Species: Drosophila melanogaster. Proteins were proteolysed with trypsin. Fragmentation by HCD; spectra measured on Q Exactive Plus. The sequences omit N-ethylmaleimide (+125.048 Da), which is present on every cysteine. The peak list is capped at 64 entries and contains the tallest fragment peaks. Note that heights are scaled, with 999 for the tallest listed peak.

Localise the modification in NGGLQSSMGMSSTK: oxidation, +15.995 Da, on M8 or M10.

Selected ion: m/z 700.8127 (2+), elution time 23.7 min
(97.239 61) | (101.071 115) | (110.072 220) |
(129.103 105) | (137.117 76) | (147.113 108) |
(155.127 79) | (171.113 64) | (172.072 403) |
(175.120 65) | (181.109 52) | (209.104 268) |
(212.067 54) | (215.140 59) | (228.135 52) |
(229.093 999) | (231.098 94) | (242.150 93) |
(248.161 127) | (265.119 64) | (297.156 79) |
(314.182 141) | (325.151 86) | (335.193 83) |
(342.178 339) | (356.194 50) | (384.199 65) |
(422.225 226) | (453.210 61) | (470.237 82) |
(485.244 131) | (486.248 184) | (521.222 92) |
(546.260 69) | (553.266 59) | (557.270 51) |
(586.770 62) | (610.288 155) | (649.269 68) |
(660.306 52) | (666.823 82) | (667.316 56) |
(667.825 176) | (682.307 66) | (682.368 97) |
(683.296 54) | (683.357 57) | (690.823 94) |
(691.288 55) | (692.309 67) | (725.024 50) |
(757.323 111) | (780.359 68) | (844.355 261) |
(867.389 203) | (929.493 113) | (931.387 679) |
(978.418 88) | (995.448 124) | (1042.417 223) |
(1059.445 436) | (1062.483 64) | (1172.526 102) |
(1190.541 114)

So it is M8: NGGLQSSM(+15.99)GMSSTK. Ion(s) y5 at 553.266 and y6 at 610.288: match for M8, no match for M10.

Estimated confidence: 99%
Marked peaks:
| m/z | ion |
|---|---|
| 229.093 | b3 |
| 931.387 | y9 |
| 1059.445 | y10 |
| 172.072 | b2 |
| 342.178 | b4 |
| 844.355 | y8 |
| 422.225 | y4 |
| 1042.417 | y10-NH3 |
| 867.389 | y9-CH4SO |
| 610.288 | y6 |
| 314.182 | a4 |
| 248.161 | y2 |
| 995.448 | y10-CH4SO |
| 101.071 | Q immonium |
| 757.323 | y7 |
| 147.113 | y1 |
| 129.103 | y1-H2O |
| 1172.526 | y11 |
| 242.150 | int(LQ) |
| 521.222 | y10-H2O++ |
| 325.151 | b4-NH3 |
| 335.193 | y3 |
| 470.237 | b5 |
| 780.359 | y8-CH4SO |
| 171.113 | int(GL) |
| 586.770 | y11++ |
| 453.210 | b5-NH3 |
| 553.266 | y5 |
| 212.067 | b3-NH3 |
| 228.135 | int(GGL) |
| 557.270 | b6 |
| 356.194 | int(GGLQ) |